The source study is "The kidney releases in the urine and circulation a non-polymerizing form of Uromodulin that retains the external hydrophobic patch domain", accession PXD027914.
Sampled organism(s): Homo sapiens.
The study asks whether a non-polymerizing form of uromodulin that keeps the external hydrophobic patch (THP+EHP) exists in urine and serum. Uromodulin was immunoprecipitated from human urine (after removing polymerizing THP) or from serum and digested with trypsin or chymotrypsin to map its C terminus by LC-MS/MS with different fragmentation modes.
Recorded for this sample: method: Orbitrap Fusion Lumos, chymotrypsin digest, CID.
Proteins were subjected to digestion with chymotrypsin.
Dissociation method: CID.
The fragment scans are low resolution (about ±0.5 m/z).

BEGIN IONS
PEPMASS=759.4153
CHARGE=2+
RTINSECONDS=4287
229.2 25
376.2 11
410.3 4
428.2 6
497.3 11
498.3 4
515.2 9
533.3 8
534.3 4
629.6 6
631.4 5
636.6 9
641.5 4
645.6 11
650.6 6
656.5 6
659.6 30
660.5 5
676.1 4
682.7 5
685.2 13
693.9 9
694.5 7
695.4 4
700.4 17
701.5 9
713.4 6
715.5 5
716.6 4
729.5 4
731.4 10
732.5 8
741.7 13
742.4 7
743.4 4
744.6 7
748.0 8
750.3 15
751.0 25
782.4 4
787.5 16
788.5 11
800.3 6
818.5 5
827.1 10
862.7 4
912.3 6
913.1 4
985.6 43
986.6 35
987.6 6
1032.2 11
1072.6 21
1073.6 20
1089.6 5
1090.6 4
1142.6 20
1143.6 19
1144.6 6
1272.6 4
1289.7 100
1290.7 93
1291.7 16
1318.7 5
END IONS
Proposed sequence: TVSSASPTSPKVFPL
Match confidence: confident
Modified residues: none; Elemental formula: C69H112N16O22; Theoretical neutral mass: 1516.8137 Da; Error: +1.5 ppm; Explained intensity: 65%; Bond coverage: 9 of 14; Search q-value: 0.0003; From protein: Immunoglobulin alpha-2 heavy chain (P0DOX2); Location: 112-126; Organism: Homo sapiens; Cleavage: one end was not made by the enzyme; Order not fixed by the main ion series: T1-V2, P7-T8, P10-V12
Fragment ions:
- 1289.7: b_13+
- 1290.7: b_13+ M+1
- 985.6: y_9+
- 986.6: y_9+ M+1
- 659.6: y_13++
- 229.2: y_2+
- 1072.6: y_10+
- 1142.6: b_12+
- 1143.6: y_11+
- 700.4: y_6+
- 787.5: y_7+
- 750.3: prec-H2O++
- 645.6: b_13++
- 376.2: y_3+
- 731.4: b_8+
- 693.9: b_14++
- 701.5: y_6+ M+1
- 515.2: b_6-H2O+
- 533.3: b_6+
- 713.4: b_8-H2O+
- 800.3: b_9-H2O+
- 428.2: b_5-H2O+
- 1144.6: y_11+ M+1
- 818.5: b_9+
- 1272.6: b_13-NH3+